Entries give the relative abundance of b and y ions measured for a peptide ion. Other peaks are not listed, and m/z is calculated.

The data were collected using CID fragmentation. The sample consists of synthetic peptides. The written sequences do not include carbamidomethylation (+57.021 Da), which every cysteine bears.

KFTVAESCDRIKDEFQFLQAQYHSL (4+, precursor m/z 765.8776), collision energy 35
219.134 1 y2
260.132 1 y4++
274.166 1 b5++
276.171 5 b2
324.161 1 y5++
356.193 12 y3
377.218 1 b3
382.203 1 b7++
398.857 1 b10+++
423.709 3 y7++
436.552 1 b11+++
476.287 3 b4
479.250 1 b12+++
480.251 12 y8++
517.593 3 b13+++
519.256 19 y4
547.324 3 b5
553.785 4 y9++
560.607 3 b14+++
585.290 2 y14+++
597.782 7 b10++
609.630 3 b15+++
617.814 3 y10++
622.984 2 y15+++
647.315 40 y5
652.316 7 b16+++
654.324 29 b11++
675.018 11 y16+++
676.366 10 b6
691.349 2 y11++
701.339 53 b17+++
713.360 7 y17+++
718.352 100 y6
718.372 100 b12++
755.870 3 y12++
775.885 21 b13++
781.719 30 b19+++
795.715 18 y19+++
805.398 41 b20+++
813.383 3 y13++
838.729 2 y20+++
840.406 21 b14++
846.410 75 y7
862.408 15 y21+++
877.431 2 y14++
902.439 21 b22+++
913.941 18 b15++
923.429 14 b8
929.113 50 y23+++
933.973 3 y15++
948.125 20 b23+++
959.495 44 y8
1012.023 3 y16++
1038.456 5 b9
1051.504 30 b17++
1069.537 4 y17++
1106.563 31 y9
1108.046 36 b18++
1149.552 1 y18++
1172.076 5 b19++
1194.557 1 b10
1207.594 8 b20++
1234.621 2 y10
1257.589 2 y20++
1271.623 3 b21++
1293.108 2 y21++
1307.641 2 b11
1342.642 1 y22++
1353.155 1 b22++
1381.690 1 y11
1421.684 1 b23++
1435.736 1 b12
1466.700 1 y24++
1510.733 1 y12
1550.763 1 b13
1625.759 1 y13
1679.806 1 b14
1753.854 1 y14
1826.874 1 b15

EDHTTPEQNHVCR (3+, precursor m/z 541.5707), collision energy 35
175.119 3 y1
245.077 1 b2
286.142 5 y4++
335.150 7 y2
341.146 1 b6++
343.164 6 y5++
382.136 8 b3
407.193 10 y6++
434.218 17 y3
469.696 2 b8++
471.714 3 y7++
483.183 7 b4
520.241 100 y8++
526.718 8 b9++
570.764 27 y9++
571.277 31 y4
584.231 4 b5
595.247 4 b10++
621.288 62 y10++
644.781 2 b11++
681.284 2 b6
685.320 7 y5
689.818 6 y11++
724.797 4 b12++
747.331 2 y12++
810.326 3 b7
813.378 2 y6
938.385 1 b8
942.421 1 y7
1039.474 1 y8
1052.428 1 b9
1140.521 1 y9

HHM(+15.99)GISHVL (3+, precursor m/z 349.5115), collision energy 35
132.102 8 y1
138.066 1 b2++
211.584 4 b3++
228.134 1 y4++
231.170 11 y2
240.095 6 b4++
275.125 14 b2
284.676 4 y5++
296.637 12 b5++
313.187 2 y6++
340.153 5 b6++
368.229 3 y3
386.705 20 y7++
408.682 100 b7++
422.160 1 b3
455.234 18 y8++
455.261 18 y4
458.216 42 b8++
479.182 4 b4
568.345 3 y5
592.266 2 b5
625.367 3 y6
679.298 1 b6
772.402 1 y7
816.357 1 b7

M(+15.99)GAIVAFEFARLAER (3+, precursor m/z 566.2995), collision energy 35
175.119 1 y1
188.103 1 y3++
205.064 8 b2
276.101 12 b3
304.162 1 y2
322.696 1 y5++
358.214 1 y6++
375.199 1 y3
389.185 6 b4
431.748 3 y7++
488.254 4 b5
488.283 4 y4
496.270 2 y8++
559.291 1 b6
569.804 1 y9++
605.308 24 b11++
605.322 24 y10++
644.384 1 y5
654.857 50 y11++
661.850 1 b12++
697.368 1 b13++
706.359 1 b7
711.399 100 y12++
715.421 1 y6
746.917 11 y13++
761.890 1 b14++
775.428 16 y14++
835.402 1 b8
862.489 1 y7
982.470 1 b9
991.532 1 y8
1053.507 1 b10
1393.730 1 b13

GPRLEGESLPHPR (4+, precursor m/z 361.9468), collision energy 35
136.589 1 y2++
137.082 1 y3+++
155.081 3 b2
156.095 2 b3++
169.433 1 y4+++
175.119 2 y1
205.119 1 y3++
207.127 1 y5+++
212.637 5 b4++
236.138 1 y6+++
253.645 37 y4++
272.172 22 y2
277.158 30 b5++
279.152 1 y7+++
298.159 13 y8+++
305.669 5 b6++
310.187 5 y5++
311.183 12 b3
341.174 4 y9+++
353.703 36 y6++
370.190 5 b7++
391.872 9 b11+++
409.231 23 y3
413.706 2 b8++
418.225 10 y7++
424.223 16 b12+++
424.267 16 b4
430.902 30 y11+++
446.735 100 y8++
463.253 5 y12+++
470.248 1 b9++
506.283 35 y4
511.257 6 y9++
518.775 2 b10++
553.309 16 b5
567.799 1 y10++
587.304 1 b11++
610.331 2 b6
619.367 2 y5
645.849 1 y11++
694.376 1 y12++
706.399 3 y6
739.373 1 b7
826.405 1 b8
892.464 1 y8
939.489 1 b9